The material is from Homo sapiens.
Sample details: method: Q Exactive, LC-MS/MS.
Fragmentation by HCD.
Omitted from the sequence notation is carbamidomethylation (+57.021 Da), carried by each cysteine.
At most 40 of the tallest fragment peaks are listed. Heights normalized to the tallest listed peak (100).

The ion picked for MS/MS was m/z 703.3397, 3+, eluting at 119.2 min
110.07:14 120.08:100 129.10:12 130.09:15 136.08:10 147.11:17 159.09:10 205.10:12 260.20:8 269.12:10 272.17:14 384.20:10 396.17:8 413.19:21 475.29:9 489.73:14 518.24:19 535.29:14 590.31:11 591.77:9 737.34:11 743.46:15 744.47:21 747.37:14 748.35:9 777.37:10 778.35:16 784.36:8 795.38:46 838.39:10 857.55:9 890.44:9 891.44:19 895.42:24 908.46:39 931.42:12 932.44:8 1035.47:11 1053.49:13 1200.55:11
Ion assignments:
y1	147.11
y2	260.20
y4	475.29
y5	590.31
y6	737.34
y7	838.39
y8	895.42
y10	1053.49
y11	1200.55
b3	413.19
b7	795.38
b8	908.46
y1-H2O	129.10
y1-NH3	130.09
y9-H2O^2	489.73
y10-H2O	1035.47
y10-H2O^2	518.24
y11-H2O^2	591.77
b3-NH3	396.17
b7-H2O	777.37
b7-NH3	778.35
b8-H2O	890.44
b8-NH3	891.44
FG internal	205.10
imm(H)	110.07
imm(F)	120.08
Plausible peptides:
* QFHPDGLIFGTGTM[Oxidation]DSQIK (prob. 99%)
PTMs: oxidation on M14
Chemical formula: C93H142N24O30S
Calculated mass: 2107.0044 Da
Mass error: -3.4 ppm
Share of listed intensity explained: 75%
Cleavages seen: 11 of 18
Protein match: Pre-mRNA-processing factor 19 (PRPF19, Q9UMS4)
Neutral mass: 2106.997 Da